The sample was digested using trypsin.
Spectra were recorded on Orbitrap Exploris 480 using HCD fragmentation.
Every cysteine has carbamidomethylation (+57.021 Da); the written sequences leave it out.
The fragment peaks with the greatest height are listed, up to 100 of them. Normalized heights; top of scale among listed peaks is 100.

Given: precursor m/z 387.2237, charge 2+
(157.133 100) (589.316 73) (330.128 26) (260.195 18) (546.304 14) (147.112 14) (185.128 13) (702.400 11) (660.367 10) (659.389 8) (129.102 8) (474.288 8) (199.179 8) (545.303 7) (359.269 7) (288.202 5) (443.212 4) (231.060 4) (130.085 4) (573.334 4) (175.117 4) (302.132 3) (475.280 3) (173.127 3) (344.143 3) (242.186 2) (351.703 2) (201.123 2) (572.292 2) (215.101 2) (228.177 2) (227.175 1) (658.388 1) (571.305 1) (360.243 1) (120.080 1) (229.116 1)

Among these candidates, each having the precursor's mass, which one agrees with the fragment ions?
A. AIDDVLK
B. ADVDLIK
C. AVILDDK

Answer: A
Matching the b and y ions to the spectrum gives 7 for A, 4 for B and 3 for C.

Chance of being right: 0.99
Ion assignments: {"y(1)": 147.112, "y(2)": 260.195, "y(4)": 474.288, "y(5)": 589.316, "y(6)": 702.400, "y(6)++": 351.703, "b(2)": 185.128, "y(1)-H2O": 129.102, "y(1)-NH3": 130.085, "y(2)-H2O": 242.186, "y(5)-H2O": 571.305, "y(5)-NH3": 572.292, "a(2)": 157.133, "int(ID-CO)": 201.123, "int(DV)": 215.101, "int(ID)": 229.116, "int(DD)": 231.060, "int(DDV)": 330.128, "int(IDD)": 344.143, "int(IDDV)": 443.212}